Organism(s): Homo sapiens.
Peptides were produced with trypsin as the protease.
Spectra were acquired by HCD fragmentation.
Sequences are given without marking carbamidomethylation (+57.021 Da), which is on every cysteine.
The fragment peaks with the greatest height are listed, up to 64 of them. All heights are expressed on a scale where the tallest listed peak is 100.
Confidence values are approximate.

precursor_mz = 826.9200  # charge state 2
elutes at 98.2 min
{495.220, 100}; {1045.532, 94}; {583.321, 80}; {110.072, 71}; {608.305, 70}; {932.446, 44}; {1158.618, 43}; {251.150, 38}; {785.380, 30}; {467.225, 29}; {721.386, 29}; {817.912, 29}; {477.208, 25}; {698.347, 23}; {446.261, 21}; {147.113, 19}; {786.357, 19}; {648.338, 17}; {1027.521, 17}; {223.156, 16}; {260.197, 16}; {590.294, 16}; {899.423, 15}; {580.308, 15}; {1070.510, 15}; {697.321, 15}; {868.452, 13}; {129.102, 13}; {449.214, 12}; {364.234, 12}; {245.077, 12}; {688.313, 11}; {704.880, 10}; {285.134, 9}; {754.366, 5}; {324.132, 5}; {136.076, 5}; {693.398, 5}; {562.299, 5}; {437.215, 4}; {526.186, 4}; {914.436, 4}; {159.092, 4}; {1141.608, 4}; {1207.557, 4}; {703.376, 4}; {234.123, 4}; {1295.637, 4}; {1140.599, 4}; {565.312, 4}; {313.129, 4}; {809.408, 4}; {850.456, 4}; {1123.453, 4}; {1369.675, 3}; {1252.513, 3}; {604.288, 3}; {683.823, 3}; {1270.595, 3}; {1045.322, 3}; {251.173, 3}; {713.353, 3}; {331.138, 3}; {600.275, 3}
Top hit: EDLHILFSN(+0.98)HGEIK
P(correct): 0.99
Lower-ranked matches: none in contention
Theoretical neutral mass: 1651.8206 Da
Intensity explained: 88%
Organism: Homo sapiens
Measured neutral mass: 1651.825 Da
Residues whose order the peaks leave open: E1-D2, G11-E12
Peak assignments: imm(H) = 110.072, y1-H2O = 129.102, y1 = 147.113, internal-LH-CO = 223.156, b2 = 245.077, internal-LH = 251.150, y2 = 260.197, internal-HGE = 324.132, internal-LHI = 364.234, internal-HGEI = 437.215, y4 = 446.261, a4 = 467.225, b4-H2O = 477.208, b4 = 495.220, y5-H2O = 565.312, a5 = 580.308, y5 = 583.321, b5-H2O = 590.294, b10++ = 604.288, b5 = 608.305, y11++ = 648.338, b12-H2O++ = 688.313, b12++ = 697.321, y6 = 698.347, b6-H2O = 703.376, y12++ = 704.880, b6 = 721.386, y7 = 785.380, prec-H2O++ = 817.912, b7-H2O = 850.456, b7 = 868.452, y8-H2O = 914.436, y8 = 932.446, y9-H2O = 1027.521, y9 = 1045.532, b9 = 1070.510, y10-H2O = 1140.599, y10-H2O iso1 = 1141.608, y10 = 1158.618